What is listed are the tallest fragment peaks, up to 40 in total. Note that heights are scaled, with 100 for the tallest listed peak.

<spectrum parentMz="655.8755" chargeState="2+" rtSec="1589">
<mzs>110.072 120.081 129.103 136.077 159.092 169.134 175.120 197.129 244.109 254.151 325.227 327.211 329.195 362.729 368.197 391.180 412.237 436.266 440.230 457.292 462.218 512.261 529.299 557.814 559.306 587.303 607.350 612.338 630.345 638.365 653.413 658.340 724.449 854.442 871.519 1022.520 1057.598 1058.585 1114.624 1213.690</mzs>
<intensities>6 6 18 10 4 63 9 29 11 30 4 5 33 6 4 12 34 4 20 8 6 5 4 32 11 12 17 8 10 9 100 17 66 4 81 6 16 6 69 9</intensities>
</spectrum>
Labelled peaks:
- 120.08: imm. F
- 159.09: imm. W
- 169.13: a2
- 175.12: y1
- 197.13: b2
- 244.11: int(GW)
- 254.15: b3
- 325.23: int(PVK)
- 327.21: y6^2
- 329.20: y3
- 362.73: y7^2
- 391.18: int(GWF)
- 412.24: a4
- 436.27: y8^2
- 440.23: b4
- 457.29: y4
- 462.22: int(GWFA)
- 529.30: y9^2
- 557.81: y10^2
- 559.31: a5
- 587.30: b5
- 607.35: y11^2
- 630.35: a6
- 653.41: y6
- 658.34: b6
- 724.45: y7
- 871.52: y8
- 1057.60: y9
- 1114.62: y10
- 1213.69: y11
Leading candidate: PVGWFAPVKPGR
Match confidence: 0.99
Other possibilities: n/a
Chemical formula: C64H95N17O13 | Precursor mass error: +5.3 ppm | Matched intensity: 90% | Observed mass: 1309.736 Da | Residues the ladder does not order: P7-V8, P10-G11

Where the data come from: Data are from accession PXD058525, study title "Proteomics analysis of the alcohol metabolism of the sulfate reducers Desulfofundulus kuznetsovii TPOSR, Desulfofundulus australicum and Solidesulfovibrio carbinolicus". Protease used: trypsin. Acquisition: HCD on Orbitrap Exploris 480.